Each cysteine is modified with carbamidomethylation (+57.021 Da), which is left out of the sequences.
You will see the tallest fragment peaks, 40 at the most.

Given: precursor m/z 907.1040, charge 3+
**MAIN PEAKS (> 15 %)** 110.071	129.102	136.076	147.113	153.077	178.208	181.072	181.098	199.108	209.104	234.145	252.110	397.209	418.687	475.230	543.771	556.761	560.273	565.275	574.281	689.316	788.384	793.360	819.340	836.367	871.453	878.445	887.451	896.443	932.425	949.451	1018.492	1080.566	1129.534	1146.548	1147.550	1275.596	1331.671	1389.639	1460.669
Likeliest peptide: (+42.01)-HAPSRDEIPTLANEQMVVEYYSK (0.99)
Theoretical neutral mass: 2718.2959 Da
Bond coverage: 12 of 22
Observed mass: 2718.290 Da
Fragment matches: 147.113 = y1; 234.145 = y2; 397.209 = y3; 199.108 = y3 2+; 560.273 = y4; 689.316 = y5; 788.384 = y6; 887.451 = y7; 1018.492 = y8; 1275.596 = y10; 1389.639 = y11; 1460.669 = y12; 1146.548 = b10; 129.102 = y1-H2O; 1129.534 = b10-NH3; 110.071 = immonium H; 136.076 = immonium Y

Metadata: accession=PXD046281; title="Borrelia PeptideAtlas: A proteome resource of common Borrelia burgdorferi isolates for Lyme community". The sample is from Borreliella burgdorferi.